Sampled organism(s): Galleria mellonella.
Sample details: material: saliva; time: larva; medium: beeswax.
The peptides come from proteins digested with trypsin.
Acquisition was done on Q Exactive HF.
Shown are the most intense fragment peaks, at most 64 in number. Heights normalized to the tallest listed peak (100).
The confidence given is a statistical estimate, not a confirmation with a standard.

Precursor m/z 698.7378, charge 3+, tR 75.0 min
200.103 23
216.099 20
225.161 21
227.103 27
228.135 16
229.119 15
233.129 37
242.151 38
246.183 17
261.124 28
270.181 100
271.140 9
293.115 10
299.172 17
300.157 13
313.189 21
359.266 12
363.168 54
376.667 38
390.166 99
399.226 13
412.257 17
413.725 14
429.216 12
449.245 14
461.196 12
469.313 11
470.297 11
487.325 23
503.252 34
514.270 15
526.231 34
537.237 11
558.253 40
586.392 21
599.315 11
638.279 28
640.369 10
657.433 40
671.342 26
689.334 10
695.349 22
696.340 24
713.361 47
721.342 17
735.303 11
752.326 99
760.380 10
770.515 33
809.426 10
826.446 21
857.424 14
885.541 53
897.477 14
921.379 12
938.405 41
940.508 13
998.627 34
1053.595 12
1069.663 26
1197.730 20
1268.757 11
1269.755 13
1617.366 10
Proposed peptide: LQAAGGTNIAQALDIAVQIVK
ID confidence: 0.99
Elemental formula: C92H160N26O29 | Calculated mass: 2093.1845 Da | Share of listed intensity explained: 41% | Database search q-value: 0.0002 | Protein match: Inter-alpha-trypsin inhibitor heavy chain H4-like isoform X1 (LOC113522488, A0A6J3CFW0) | Taxon: Galleria mellonella | Residues the ladder does not order: L1-Q2, A4-T7, V20-K21
Peaks accounted for: {"200.103": "int. AAG", "216.099": "int. GGT", "242.151": "b2", "246.183": "y2", "271.140": "int. QAA", "299.172": "int. NIA", "300.157": "int. ALD", "313.189": "b3", "359.266": "y3", "399.226": "int. DIAV", "412.257": "int. IAVQ", "469.313": "y4-H2O", "470.297": "y4-NH3", "487.325": "y4", "586.392": "y5", "599.315": "b7", "657.433": "y6", "695.349": "b8-H2O", "696.340": "b8-NH3", "713.361": "b8", "770.515": "y7", "809.426": "b9-NH3", "826.446": "b9", "885.541": "y8", "897.477": "b10", "998.627": "y9", "1069.663": "y10", "1197.730": "y11", "1268.757": "y12", "1269.755": "y12 iso1"}